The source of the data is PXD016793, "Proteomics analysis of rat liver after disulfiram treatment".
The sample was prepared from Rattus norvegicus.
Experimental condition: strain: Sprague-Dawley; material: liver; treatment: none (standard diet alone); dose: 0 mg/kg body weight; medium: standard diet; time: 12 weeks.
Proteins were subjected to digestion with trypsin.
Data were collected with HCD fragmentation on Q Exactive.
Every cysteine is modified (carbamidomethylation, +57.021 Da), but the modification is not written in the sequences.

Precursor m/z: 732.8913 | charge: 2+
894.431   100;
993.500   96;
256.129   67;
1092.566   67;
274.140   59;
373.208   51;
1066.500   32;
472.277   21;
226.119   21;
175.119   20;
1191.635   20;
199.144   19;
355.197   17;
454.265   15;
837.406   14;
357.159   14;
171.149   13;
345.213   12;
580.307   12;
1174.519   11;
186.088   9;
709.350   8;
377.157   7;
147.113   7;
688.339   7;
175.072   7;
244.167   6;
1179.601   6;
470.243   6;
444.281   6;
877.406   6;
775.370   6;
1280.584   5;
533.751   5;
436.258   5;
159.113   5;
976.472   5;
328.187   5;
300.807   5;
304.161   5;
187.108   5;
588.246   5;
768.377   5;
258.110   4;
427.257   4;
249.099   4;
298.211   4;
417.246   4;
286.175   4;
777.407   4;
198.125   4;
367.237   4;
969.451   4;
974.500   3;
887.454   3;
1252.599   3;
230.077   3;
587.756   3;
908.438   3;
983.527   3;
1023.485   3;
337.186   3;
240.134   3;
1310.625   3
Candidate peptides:
1) SSVVVVGQEYLER (99%)
Modifications: none
Chemical formula: C64H105N17O22
Theoretical neutral mass: 1463.7620 Da
Intensity explained: 76%
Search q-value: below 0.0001
Source protein: Acyl-CoA synthetase family member 3 (Acsf3, D3ZUX7)
Protein's organism: Rattus norvegicus
Measured neutral mass: 1463.768 Da
Stretches of unproven order: none
Fragment matches:
y1: 175.119
y2: 304.161
y3: 417.246
y4: 580.307
y5: 709.350
y6: 837.406
y7: 894.431
y8: 993.500
y9: 1092.566
y10: 1191.635
b2: 175.072
b3: 274.140
b4: 373.208
b5: 472.277
y7-NH3: 877.406
y8-NH3: 976.472
b3-H2O: 256.129
b4-H2O: 355.197
b5-H2O: 454.265
a4: 345.213
a5: 444.281
internal-SV-CO: 159.113
internal-VV-CO: 171.149
internal-GQ: 186.088
internal-SV: 187.108
internal-VV: 199.144
internal-QE: 258.110
internal-SVV: 286.175
internal-VVV: 298.211
Probably mixed in: DNSDRPPLQEGALPQMLPGHSGPSGTNR (4+), giving b2 230.077, y7 688.339, y8 775.370, y10 969.451, b9 1023.485, y11 1066.500, b12 1280.584, y13 1310.625